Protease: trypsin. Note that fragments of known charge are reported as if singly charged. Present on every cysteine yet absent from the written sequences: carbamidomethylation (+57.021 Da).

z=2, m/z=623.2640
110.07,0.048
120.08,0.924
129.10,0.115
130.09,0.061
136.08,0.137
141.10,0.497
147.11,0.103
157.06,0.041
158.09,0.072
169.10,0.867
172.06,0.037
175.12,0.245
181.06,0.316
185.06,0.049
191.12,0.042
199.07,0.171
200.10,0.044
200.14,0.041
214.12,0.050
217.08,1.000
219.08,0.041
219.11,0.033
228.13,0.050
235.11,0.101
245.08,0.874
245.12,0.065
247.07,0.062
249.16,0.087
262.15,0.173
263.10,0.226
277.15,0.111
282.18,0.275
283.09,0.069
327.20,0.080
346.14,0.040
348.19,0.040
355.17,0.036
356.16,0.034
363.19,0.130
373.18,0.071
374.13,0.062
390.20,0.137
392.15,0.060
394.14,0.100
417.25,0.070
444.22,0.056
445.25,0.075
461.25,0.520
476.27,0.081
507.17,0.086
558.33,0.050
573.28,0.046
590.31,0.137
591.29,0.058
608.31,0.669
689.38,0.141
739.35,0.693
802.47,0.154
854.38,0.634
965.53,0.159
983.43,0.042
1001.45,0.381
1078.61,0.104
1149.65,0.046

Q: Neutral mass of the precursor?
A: By the relation M = (m/z − 1.00728) × 2, M is 1244.513 Da.

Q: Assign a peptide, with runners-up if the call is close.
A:
1. DEFDMFAQSR	confident

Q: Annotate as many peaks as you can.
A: immonium F (120.08), y(1)-17 (158.09), y(1) (175.12), internal FA-28 (191.12), internal AQ (200.10), a(2) (217.08), internal DM-28 (219.08), internal FA (219.11), internal FD-28 (235.11), b(2) (245.08), y(2)-17 (245.12), internal DM (247.07), y(2) (262.15), internal FD (263.10), y(3)-17 (373.18), b(3)-18 (374.13), y(3) (390.20), b(3) (392.15), internal FDM (394.14), y(4)-17 (444.22), y(4) (461.25), b(4) (507.17), y(5)-17 (591.29), y(5) (608.31), y(6) (739.35), y(7) (854.38), y(8)-18 (983.43), y(8) (1001.45)